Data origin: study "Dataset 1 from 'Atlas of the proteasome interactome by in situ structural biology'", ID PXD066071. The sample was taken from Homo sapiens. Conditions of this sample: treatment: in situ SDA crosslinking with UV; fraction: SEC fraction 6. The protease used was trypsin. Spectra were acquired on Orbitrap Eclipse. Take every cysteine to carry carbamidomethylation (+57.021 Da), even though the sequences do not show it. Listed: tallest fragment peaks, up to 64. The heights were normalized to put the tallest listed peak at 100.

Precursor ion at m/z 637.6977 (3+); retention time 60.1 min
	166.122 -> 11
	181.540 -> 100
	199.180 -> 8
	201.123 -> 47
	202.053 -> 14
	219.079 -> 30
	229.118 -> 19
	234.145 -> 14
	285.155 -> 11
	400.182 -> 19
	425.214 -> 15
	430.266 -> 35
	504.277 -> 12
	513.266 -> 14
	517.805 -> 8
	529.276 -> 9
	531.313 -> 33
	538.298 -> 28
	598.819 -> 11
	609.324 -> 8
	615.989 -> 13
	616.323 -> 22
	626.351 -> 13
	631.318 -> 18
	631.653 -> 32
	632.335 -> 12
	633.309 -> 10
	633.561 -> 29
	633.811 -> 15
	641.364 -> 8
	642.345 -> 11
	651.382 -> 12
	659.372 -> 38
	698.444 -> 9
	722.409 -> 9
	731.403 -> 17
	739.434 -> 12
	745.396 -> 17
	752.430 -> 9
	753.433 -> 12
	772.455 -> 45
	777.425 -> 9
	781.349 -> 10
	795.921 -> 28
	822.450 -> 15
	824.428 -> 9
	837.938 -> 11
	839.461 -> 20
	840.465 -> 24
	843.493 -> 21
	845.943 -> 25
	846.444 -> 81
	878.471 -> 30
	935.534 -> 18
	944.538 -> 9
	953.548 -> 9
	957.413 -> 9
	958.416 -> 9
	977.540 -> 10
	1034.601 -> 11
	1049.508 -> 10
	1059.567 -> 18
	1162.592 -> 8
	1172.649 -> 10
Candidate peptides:
1. DLNGILLLDTALQTPVSK [almost certain]
Mods: none; Chemical formula: C85H147N21O28; Theoretical neutral mass: 1910.0724 Da; Error: -0.6 ppm; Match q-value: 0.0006; From protein: Dual E2 ubiquitin-conjugating enzyme/E3 ubiquitin-protein ligase BIRC6 (BIRC6, Q9NR09); Position in protein: 139-156; Organism: Homo sapiens; Precursor neutral mass: 1910.071 Da
Fragment assignments: 201.123 a2+, 229.118 b2+, 234.145 y2+, 285.155 int. LNG, 400.182 b4+, 430.266 y4+, 513.266 b5+, 531.313 y5+, 609.324 b6-NH3+, 626.351 b6+, 641.364 y6-H2O+, 642.345 y6-NH3+, 659.372 y6+, 722.409 b7-NH3+, 739.434 b7+, 772.455 y7+, 843.493 y8+, 944.538 y9+, 1059.567 y10+, 1172.649 y11+